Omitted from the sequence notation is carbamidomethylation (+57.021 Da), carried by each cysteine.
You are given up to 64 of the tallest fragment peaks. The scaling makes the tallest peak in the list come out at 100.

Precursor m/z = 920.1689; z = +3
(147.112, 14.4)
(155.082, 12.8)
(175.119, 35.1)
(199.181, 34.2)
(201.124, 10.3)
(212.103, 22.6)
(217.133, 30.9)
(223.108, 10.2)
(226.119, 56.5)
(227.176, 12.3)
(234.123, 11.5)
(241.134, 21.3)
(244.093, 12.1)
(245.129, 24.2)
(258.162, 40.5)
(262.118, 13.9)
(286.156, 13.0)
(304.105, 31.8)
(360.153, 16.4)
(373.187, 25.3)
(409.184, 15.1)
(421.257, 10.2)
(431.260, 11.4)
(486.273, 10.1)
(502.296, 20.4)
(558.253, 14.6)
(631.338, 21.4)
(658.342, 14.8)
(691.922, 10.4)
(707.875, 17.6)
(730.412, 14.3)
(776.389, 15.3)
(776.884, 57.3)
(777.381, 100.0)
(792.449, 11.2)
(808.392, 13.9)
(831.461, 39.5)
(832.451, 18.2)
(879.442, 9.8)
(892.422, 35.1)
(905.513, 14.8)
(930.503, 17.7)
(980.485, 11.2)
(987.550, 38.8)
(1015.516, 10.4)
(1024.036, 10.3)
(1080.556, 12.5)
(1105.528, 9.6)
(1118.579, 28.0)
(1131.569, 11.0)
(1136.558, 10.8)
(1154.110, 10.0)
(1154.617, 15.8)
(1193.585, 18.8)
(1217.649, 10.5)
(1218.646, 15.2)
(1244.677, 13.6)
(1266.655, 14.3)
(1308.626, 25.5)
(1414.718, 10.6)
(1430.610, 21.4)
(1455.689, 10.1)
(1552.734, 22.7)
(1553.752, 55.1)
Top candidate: ILPQFIFNSRDPIVMGVTVEAGQVK
Certainty: almost certain
Calculated mass: 2757.4888 Da
Intensity explained: 27%
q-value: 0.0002
Protein match: Eukaryotic translation initiation factor 5B (EIF5B, F1N6Y7)
Protein positions: 1095-1119
Observed mass: 2757.485 Da
Residues the ladder does not order: P3-Q4, F5-I6, F7-I13, G16-V17, G22-V24
Explained peaks: y_1 = 147.112, a_2 = 199.181, b_2 = 227.176, int PQF = 373.187, y_4 = 431.260, int LPQF = 486.273, y_5 = 502.296, y_6 = 631.338, y_7 = 730.412, y_8 = 831.461, y_10 = 987.550, y_19-NH3^2 = 1015.516, y_19^2 = 1024.036, y_11 = 1118.579, y_21^2 = 1154.110, y_21^2 M+1 = 1154.617, y_12 = 1217.649, y_12 M+1 = 1218.646, y_23^2 = 1266.655

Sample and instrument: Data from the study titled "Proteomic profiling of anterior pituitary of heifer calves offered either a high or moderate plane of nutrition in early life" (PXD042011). Taxonomy: Bos taurus. The sample: material: anterior pituitary; time: 21 weeks of age. The protease here was trypsin. The instrument was Q Exactive HF, and the fragmentation method was HCD.